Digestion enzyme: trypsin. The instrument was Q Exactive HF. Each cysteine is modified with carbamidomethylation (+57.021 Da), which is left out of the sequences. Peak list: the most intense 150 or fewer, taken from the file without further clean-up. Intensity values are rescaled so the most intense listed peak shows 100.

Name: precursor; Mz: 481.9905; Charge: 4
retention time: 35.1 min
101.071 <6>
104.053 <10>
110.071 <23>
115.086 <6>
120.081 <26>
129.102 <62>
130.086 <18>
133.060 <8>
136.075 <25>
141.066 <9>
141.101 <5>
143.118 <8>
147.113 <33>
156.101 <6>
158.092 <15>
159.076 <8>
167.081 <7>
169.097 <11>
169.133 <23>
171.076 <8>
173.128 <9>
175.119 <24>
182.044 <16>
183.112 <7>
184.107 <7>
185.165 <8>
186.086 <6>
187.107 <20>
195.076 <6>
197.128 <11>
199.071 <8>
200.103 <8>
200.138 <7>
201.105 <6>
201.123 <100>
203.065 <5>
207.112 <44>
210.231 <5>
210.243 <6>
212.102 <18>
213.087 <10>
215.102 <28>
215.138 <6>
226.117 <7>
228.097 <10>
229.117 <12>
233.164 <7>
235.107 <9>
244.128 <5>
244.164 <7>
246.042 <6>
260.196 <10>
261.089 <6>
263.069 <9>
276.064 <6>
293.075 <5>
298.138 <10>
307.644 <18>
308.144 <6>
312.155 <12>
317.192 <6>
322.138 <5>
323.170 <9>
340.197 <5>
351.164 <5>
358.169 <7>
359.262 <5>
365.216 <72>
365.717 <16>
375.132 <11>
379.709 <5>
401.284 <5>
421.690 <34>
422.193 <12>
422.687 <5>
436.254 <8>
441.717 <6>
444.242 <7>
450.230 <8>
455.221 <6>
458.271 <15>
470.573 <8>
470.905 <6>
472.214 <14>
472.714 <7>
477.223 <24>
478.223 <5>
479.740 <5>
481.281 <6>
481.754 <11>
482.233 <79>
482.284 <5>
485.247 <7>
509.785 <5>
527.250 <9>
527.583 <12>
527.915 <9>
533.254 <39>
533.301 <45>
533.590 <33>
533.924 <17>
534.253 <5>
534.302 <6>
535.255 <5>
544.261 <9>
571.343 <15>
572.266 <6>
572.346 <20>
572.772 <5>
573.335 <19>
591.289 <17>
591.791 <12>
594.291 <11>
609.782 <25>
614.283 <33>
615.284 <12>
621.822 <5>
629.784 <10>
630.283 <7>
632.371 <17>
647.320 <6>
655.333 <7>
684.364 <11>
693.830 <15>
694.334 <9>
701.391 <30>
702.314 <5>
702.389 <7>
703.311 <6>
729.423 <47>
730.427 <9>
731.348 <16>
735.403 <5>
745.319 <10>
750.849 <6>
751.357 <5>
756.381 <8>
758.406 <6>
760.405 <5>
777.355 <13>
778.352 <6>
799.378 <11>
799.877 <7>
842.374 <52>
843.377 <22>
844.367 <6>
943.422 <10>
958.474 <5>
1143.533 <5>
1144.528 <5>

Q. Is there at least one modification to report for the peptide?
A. Negative.

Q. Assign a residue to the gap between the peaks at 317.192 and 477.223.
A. Peak-to-peak difference 160.031; matches cysteine (C) with carbamidomethylation, residue mass 160.031.

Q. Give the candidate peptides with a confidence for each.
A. VDIPNKDSLTPMHCAAR
P(correct): 99%
Other candidates: none

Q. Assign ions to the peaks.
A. 104.053 immonium M, 110.071 immonium H, 158.092 y1-NH3, 175.119 y1, 187.107 a2, 215.102 b2, 307.644 y5^2, 308.144 y5^2+i, 317.192 y3, 340.197 internal PNK, 358.169 internal NKD, 421.690 y7^2, 422.193 y7^2+i, 444.242 internal KDSL, 455.221 internal PNKD, 472.214 y8^2, 472.714 y8^2+i, 477.223 y4, 478.223 y4+i, 533.254 y14^3, 533.590 y14^3+i, 533.924 y14^3+2i, 572.266 y10^2, 572.772 y10^2+i, 614.283 y5, 615.284 y5+i, 629.784 y11^2, 630.283 y11^2+i, 647.320 b12-H2O^2, 693.830 y12^2, 694.334 y12^2+i, 745.319 y6, 750.849 y13^2, 799.378 y14^2, 799.877 y14^2+i, 842.374 y7, 843.377 y7+i, 943.422 y8, 1143.533 y10, 1144.528 y10+i

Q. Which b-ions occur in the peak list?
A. b2.

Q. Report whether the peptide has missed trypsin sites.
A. Yes, 1; the enzyme did not cut after K6.

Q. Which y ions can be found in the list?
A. y1, y3, y4, y5, y6, y7, y8, y10, y11, y12, y13 and y14.